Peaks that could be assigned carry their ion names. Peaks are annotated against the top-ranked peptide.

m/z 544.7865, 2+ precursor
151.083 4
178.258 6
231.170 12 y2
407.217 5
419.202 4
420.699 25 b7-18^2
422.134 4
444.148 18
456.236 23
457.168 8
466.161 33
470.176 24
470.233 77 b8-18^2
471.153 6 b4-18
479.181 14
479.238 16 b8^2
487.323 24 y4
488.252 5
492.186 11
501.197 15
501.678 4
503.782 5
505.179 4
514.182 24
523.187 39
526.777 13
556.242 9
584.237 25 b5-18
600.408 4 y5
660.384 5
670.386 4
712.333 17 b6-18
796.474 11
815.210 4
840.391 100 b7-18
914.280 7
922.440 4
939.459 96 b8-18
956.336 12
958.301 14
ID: EPDM(ox)IKQVL
ID confidence: secure
Mods: oxidation on M4
Formula: C47H81N11O16S
Share of listed intensity explained: 55%
Protein's organism: Homo sapiens
Residues the ladder does not order: E1-M4, K6-Q7

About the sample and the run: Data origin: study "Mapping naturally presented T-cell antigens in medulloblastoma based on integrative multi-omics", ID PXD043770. This one is from Homo sapiens. Recorded for this sample: material: brain tumor tissue; clinical group: medulloblastoma; extract: HLA class I immunoprecipitation (W6/32). No protease step here; the peptides were measured undigested. MS2 spectra: CID, acquired on Orbitrap Fusion Lumos.